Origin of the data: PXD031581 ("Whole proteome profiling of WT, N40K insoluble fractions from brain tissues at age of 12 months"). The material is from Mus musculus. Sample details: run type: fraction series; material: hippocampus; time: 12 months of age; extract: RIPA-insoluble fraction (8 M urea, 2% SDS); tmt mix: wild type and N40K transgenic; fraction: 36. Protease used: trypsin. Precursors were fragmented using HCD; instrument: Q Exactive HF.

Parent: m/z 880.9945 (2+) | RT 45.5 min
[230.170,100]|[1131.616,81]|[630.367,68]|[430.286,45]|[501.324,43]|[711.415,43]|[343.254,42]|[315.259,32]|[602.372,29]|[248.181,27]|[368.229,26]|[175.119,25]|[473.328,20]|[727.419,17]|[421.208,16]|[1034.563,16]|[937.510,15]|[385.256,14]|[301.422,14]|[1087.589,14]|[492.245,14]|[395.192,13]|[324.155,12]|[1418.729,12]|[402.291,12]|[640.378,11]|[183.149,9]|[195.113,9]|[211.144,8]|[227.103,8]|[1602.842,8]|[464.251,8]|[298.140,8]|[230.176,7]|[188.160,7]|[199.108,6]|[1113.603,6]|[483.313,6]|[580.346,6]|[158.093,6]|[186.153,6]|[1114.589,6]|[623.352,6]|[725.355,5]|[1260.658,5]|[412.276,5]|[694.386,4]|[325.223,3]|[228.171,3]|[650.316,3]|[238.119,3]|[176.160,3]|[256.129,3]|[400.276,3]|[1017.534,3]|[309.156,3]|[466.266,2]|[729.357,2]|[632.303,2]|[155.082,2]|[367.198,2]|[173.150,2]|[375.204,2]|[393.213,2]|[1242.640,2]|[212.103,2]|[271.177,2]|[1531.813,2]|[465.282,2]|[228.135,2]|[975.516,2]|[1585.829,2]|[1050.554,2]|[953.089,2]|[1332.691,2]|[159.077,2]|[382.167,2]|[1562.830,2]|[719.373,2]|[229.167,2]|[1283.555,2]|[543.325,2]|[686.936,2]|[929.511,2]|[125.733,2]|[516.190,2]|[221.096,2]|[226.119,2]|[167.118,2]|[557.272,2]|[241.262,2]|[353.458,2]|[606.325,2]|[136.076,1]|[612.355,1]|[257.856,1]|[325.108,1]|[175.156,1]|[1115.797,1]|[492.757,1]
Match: (+229.16)-LSAEPPPEAPGTPLR
Reliability: 99%
Formula: C76[13C]4H130N19[15N]O24; Theoretical neutral mass: 1759.9671 Da; Mass error: +4.1 ppm; Matched intensity: 82%; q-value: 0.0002; From protein: Immunoglobulin superfamily containing leucine-rich repeat protein 2 (Islr2, Q5RKR3); Observed mass: 1759.974 Da; Residues whose order the peaks leave open: P7-E8, G11-T12, P13-L14
Peak identities: 155.082 (internal PG), 158.093 (y1-NH3), 159.077 (internal SA), 167.118 (internal PP-CO), 175.119 (y1), 183.149 (internal PL-CO), 195.113 (internal PP), 199.108 (internal TP), 211.144 (internal PL), 226.119 (internal APG), 227.103 (internal EP), 230.170 (cleaved tag), 238.119 (internal PGT-H2O), 256.129 (internal PGT), 271.177 (y2-NH3), 298.140 (internal AEP), 315.259 (a1), 324.155 (internal EPP), 343.254 (b1), 368.229 (y3-NH3), 385.256 (y3), 395.192 (internal AEPP), 402.291 (a2), 412.276 (b2-H2O), 421.208 (internal EPPP), 430.286 (b2), 466.266 (internal PGTPL), 473.328 (a3), 483.313 (b3-H2O), 492.245 (internal PPPEA), 501.324 (b3), 543.325 (y5), 602.372 (a4), 612.355 (b4-H2O), 623.352 (y6-NH3), 630.367 (b4), 640.378 (y6), 694.386 (y7-NH3), 711.415 (y7), 727.419 (b5), 937.510 (y9), 1017.534 (y10-NH3), 1034.563 (y10), 1113.603 (y11-H2O), 1114.589 (y11-NH3), 1131.616 (y11), 1242.640 (y12-H2O), 1260.658 (y12), 1418.729 (y14)